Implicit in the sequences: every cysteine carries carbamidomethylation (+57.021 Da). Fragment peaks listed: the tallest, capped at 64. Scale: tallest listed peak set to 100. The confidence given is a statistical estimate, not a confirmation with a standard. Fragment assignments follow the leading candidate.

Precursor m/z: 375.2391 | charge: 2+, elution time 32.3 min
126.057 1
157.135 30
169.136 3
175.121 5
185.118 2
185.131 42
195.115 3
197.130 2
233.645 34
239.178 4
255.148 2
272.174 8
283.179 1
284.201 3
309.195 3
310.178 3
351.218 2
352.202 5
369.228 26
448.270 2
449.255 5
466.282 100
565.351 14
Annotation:
a2 157.135
int(VP-CO) 169.136
y1 175.121
b2 185.131
int(PP) 195.115
int(VP) 197.130
y4++ 233.645
y2-NH3 255.148
y2 272.174
y5++ 283.179
b3 284.201
y3-H2O 351.218
y3-NH3 352.202
y3 369.228
y4-H2O 448.270
y4-NH3 449.255
y4 466.282
y5 565.351
Plausible peptides:
- ALVPPPR | high
Formula: C35H60N10O8
Calculated mass: 748.4596 Da
Precursor error: +5.4 ppm
Explained intensity: 96%
Bonds covered: 5 of 6
Source protein: Autoimmune regulator (AIRE, O43918)
Location: 121-127
Protein's organism: Homo sapiens
Precursor neutral mass: 748.464 Da

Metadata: Sample source (organism): Homo sapiens. The peptides result from digestion with trypsin. Dissociation method: HCD.